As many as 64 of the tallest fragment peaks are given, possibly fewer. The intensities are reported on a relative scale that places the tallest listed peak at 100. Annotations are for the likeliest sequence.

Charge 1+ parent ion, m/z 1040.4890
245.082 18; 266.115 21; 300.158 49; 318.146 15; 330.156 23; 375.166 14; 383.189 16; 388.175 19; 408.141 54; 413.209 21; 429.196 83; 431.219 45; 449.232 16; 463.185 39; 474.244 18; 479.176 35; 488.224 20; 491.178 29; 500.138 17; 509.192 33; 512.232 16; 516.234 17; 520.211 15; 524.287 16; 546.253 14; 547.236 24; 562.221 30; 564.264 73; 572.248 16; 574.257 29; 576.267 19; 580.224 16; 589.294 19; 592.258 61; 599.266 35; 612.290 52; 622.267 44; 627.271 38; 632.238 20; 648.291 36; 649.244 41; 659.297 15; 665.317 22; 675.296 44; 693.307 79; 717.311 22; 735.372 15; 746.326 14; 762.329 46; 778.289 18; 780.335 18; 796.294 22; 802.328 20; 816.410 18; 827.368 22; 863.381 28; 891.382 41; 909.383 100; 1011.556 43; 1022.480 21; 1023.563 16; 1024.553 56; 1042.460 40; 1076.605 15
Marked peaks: {"y(4)": 449.23, "y(5) +Y": 612.29, "b(3) +ALD": 300.16, "b(4) +E": 429.20, "b(5) +Y": 592.26, "b(6) +T": 693.31, "b(7) +S": 780.34, "b(8) +E": 909.38, "y(4)-H2O": 431.22, "b(5)-H2O": 574.26, "b(6)-H2O": 675.30, "b(7)-H2O": 762.33, "b(8)-H2O": 891.38, "a(5)": 564.26, "a(6)": 665.32, "prec-H2O": 1022.48, "int. DEY": 408.14, "int. DEYT": 509.19}
Interpretation: ALDEYTSEL [firm, 99%]
Modified residues: none; Formula: C45H69N9O19; Monoisotopic mass: 1039.4710 Da; Error: +10.3 ppm; Explained intensity: 44%; Bonds covered: 6 of 8; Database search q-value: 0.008; From protein: Inositol-3-phosphate synthase 1 (ISYNA1, Q9NPH2); Position in protein: 395-403; Protein's organism: Homo sapiens; Observed mass: 1039.482 Da

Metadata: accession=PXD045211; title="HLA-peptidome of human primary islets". The sample was prepared from Homo sapiens. Measurement was carried out with no protease digestion. Instrument: timsTOF SCP.